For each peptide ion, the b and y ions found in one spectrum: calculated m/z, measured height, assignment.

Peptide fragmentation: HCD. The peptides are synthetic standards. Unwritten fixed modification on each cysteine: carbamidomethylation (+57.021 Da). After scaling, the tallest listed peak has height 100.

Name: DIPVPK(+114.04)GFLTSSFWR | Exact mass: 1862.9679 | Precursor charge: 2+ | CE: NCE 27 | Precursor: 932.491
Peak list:
229.118(2%) (b2)
326.171(8%) (b3)
425.239(2%) (b4)
682.331(1%) (y5)
720.375(100%) (y11(2+))
769.909(1%) (y12(2+))
783.378(2%) (y6)
818.436(42%) (y13(2+))
874.978(2%) (y14(2+))
896.462(1%) (y7)
1043.531(1%) (y8)
1100.552(6%) (y9)
1439.743(20%) (y11)
1538.811(1%) (y12)
1635.864(2%) (y13)
//

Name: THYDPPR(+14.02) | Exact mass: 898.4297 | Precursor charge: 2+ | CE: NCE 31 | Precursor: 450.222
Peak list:
189.135(16%) (y1)
239.114(40%) (b2)
286.187(1%) (y2)
383.240(100%) (y3)
399.698(15%) (y6(2+))
402.177(6%) (b3)
498.267(5%) (y4)
517.204(5%) (b4)
661.330(17%) (y5)
//

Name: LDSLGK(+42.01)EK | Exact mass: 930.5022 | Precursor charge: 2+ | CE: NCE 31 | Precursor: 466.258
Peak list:
147.113(3%) (y1)
229.118(42%) (b2)
276.155(10%) (y2)
308.687(2%) (y5(2+))
316.150(16%) (b3)
446.261(9%) (y3)
503.282(80%) (y4)
616.366(22%) (y5)
703.398(100%) (y6)
818.425(69%) (y7)
//

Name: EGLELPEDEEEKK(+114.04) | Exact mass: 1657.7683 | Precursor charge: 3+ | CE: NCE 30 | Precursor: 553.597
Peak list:
187.071(5%) (b2)
261.156(8%) (y1)
300.155(8%) (b3)
389.251(7%) (y2)
429.198(6%) (b4)
446.206(1%) (y6(2+))
518.293(8%) (y3)
542.282(7%) (b5)
559.254(100%) (y8(2+))
615.796(16%) (y9(2+))
639.335(2%) (b6)
647.336(9%) (y4)
776.378(6%) (y5)
891.405(19%) (y6)
1020.448(11%) (y7)
1117.501(7%) (y8)
//

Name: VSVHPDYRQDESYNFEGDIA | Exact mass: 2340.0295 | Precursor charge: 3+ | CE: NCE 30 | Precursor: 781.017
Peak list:
187.108(7%) (b2)
203.139(17%) (y2)
423.235(36%) (b4)
504.230(1%) (y5)
599.286(3%) (b10(2+))
635.315(10%) (b6)
651.298(2%) (y6)
663.807(6%) (b11(2+))
707.323(18%) (b12(2+))
788.855(17%) (b13(2+))
798.378(2%) (b7)
845.876(82%) (b14(2+))
911.382(2%) (y15(2+))
919.411(36%) (b15(2+))
983.932(17%) (b16(2+))
1012.443(8%) (b17(2+))
1069.956(100%) (b18(2+))
1197.565(2%) (b10)
//

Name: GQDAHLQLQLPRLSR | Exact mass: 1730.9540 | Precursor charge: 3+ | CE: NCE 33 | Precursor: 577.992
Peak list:
175.119(6%) (y1)
186.087(18%) (b2)
301.114(18%) (b3)
314.698(2%) (y5(2+))
371.240(3%) (y6(2+))
372.151(2%) (b4)
375.235(2%) (y3)
432.222(1%) (b8(2+))
435.269(4%) (y7(2+))
491.811(15%) (y8(2+))
509.210(11%) (b5)
555.841(54%) (y9(2+))
612.383(100%) (y10(2+))
622.294(6%) (b6)
628.389(2%) (y5)
680.912(62%) (y11(2+))
716.431(31%) (y12(2+))
750.353(3%) (b7)
773.944(57%) (y13(2+))
779.428(1%) (b14(2+))
863.437(2%) (b8)
991.496(2%) (b9)
//

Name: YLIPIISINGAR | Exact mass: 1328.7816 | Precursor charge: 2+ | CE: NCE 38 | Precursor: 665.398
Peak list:
175.119(6%) (y1)
277.155(44%) (b2)
303.178(2%) (y3)
417.220(5%) (y4)
470.782(4%) (y9(2+))
530.305(5%) (y5)
617.337(26%) (y6)
730.421(43%) (y7)
843.505(14%) (y8)
940.557(100%) (y9)
1053.641(6%) (y10)
//

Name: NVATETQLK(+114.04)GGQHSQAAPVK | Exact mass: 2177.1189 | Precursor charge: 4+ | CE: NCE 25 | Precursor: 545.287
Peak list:
147.113(2%) (y1)
214.119(20%) (b2)
285.156(3%) (b3)
343.234(2%) (y3)
441.237(2%) (y12(3+))
478.932(3%) (y13(3+))
485.308(1%) (y5)
511.773(2%) (y10(2+))
521.618(2%) (y14(3+))
540.283(21%) (y11(2+))
555.301(6%) (y15(3+))
598.315(8%) (y16(3+))
631.997(22%) (y17(3+))
655.676(100%) (y18(3+))
661.352(15%) (y12(2+))
688.699(3%) (y19(3+))
717.894(13%) (y13(2+))
781.924(7%) (y14(2+))
832.447(13%) (y15(2+))
896.969(9%) (y16(2+))
//

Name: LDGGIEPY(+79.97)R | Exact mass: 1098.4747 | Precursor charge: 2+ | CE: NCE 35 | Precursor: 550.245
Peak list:
175.119(50%) (y1)
229.118(19%) (b2)
286.140(3%) (b3)
343.161(17%) (b4)
515.201(100%) (y3)
644.244(14%) (y4)
757.328(17%) (y5)
814.349(22%) (y6)
871.371(69%) (y7)
986.398(35%) (y8)
//

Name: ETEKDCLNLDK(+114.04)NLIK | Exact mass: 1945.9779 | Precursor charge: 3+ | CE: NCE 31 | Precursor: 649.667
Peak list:
147.113(70%) (y1)
231.098(10%) (b2)
260.197(32%) (y2)
360.140(2%) (b3)
365.235(5%) (y5(2+))
373.281(11%) (y3)
382.150(3%) (b6(2+))
422.748(6%) (y6(2+))
438.692(1%) (b7(2+))
479.290(23%) (y7(2+))
487.324(29%) (y4)
488.235(2%) (b4)
495.713(4%) (b8(2+))
536.311(8%) (y8(2+))
552.255(2%) (b9(2+))
592.854(2%) (y9(2+))
603.262(9%) (b5)
672.869(1%) (y10(2+))
729.462(45%) (y5)
763.293(24%) (b6)
787.859(3%) (b12(2+))
794.430(17%) (y12(2+))
844.489(100%) (y6)
858.951(18%) (y13(2+))
876.377(15%) (b7)
900.943(5%) (b14(2+))
909.475(12%) (y14(2+))
957.573(54%) (y7)
990.420(18%) (b8)
1071.616(31%) (y8)
1103.504(2%) (b9)
1184.700(1%) (y9)
1218.531(4%) (b10)
//

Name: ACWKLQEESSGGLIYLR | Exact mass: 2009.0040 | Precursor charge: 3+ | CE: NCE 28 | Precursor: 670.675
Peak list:
175.119(16%) (y1)
232.075(68%) (b2)
282.679(5%) (y4(2+))
288.203(14%) (y2)
339.221(3%) (y5(2+))
394.200(3%) (b6(2+))
418.154(9%) (b3)
451.266(66%) (y3)
458.721(11%) (b7(2+))
483.274(1%) (y9(2+))
523.242(14%) (b8(2+))
546.249(6%) (b4)
564.350(81%) (y4)
566.758(9%) (b9(2+))
659.333(12%) (b5)
667.296(6%) (b12(2+))
676.346(1%) (y12(2+))
677.434(20%) (y5)
734.456(51%) (y6)
787.392(20%) (b6)
791.477(100%) (y7)
796.936(14%) (y14(2+))
878.509(62%) (y8)
889.975(54%) (y15(2+))
916.435(17%) (b7)
918.453(4%) (b16(2+))
965.541(62%) (y9)
969.991(1%) (y16(2+))
1045.477(12%) (b8)
1094.584(12%) (y10)
1132.509(4%) (b9)
1223.627(8%) (y11)
1333.584(5%) (b12)
1351.685(3%) (y12)
1464.769(6%) (y13)
//

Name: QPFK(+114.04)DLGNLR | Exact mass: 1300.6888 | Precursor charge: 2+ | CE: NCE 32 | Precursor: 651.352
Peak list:
175.119(36%) (y1)
288.203(15%) (y2)
373.187(11%) (b3)
402.246(11%) (y3)
459.267(66%) (y4)
465.262(9%) (y7(2+))
538.796(19%) (y8(2+))
572.352(72%) (y5)
587.322(30%) (y9(2+))
687.378(100%) (y6)
929.516(27%) (y7)
1076.585(40%) (y8)
//